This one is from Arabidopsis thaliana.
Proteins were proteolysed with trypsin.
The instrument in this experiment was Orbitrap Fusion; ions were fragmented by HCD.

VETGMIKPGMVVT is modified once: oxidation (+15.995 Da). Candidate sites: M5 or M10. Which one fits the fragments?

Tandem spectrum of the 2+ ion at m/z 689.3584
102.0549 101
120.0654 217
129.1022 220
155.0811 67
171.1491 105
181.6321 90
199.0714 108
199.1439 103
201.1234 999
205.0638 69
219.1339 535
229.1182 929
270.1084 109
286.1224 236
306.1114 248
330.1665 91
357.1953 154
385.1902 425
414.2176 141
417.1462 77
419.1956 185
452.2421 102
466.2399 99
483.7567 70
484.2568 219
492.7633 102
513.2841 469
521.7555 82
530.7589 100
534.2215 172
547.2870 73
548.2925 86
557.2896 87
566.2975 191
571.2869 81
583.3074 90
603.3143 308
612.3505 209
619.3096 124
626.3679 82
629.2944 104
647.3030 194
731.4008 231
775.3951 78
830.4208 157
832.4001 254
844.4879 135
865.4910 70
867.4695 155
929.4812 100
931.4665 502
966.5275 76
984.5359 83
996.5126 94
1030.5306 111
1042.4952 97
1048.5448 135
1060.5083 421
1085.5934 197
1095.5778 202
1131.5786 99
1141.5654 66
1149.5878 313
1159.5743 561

y6 at 603.3143, b6 at 647.3030 and y7 at 731.4008 can be matched with the modification on M5, but not with it on M10. It sits on M5: VETGM[Oxidation]IKPGMVVT.

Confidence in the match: 0.99
Matched peaks:
- y1, 120.0654
- y2, 219.1339
- y6, 603.3143
- y7, 731.4008
- y8, 844.4879
- y10, 1048.5448
- y11, 1149.5878
- b2, 229.1182
- b3, 330.1665
- b5, 534.2215
- b6, 647.3030
- b7, 775.3951
- b9, 929.4812
- b10, 1060.5083
- b10^2, 530.7589
- b11, 1159.5743
- y1-18, 102.0549
- y7-18^2, 357.1953
- y10-18, 1030.5306
- y11-64, 1085.5934
- y11-18, 1131.5786
- y11-18^2, 566.2975
- b6-64, 583.3074
- b6-18, 629.2944
- b10-64, 996.5126
- b10-18, 1042.4952
- b10-18^2, 521.7555
- b11-64, 1095.5778
- b11-18, 1141.5654
- b11-18^2, 571.2869
- a2, 201.1234
- a6, 619.3096
- int PG, 155.0811
- int VV-28, 171.1491
- int VV, 199.1439
- int GM[Oxidation], 205.0638
- int PGM, 286.1224
- int TGM[Oxidation], 306.1114
- int PGMV, 385.1902
- int KPGM, 414.2176
- int TGM[Oxidation]I, 419.1956
- int PGMVV, 484.2568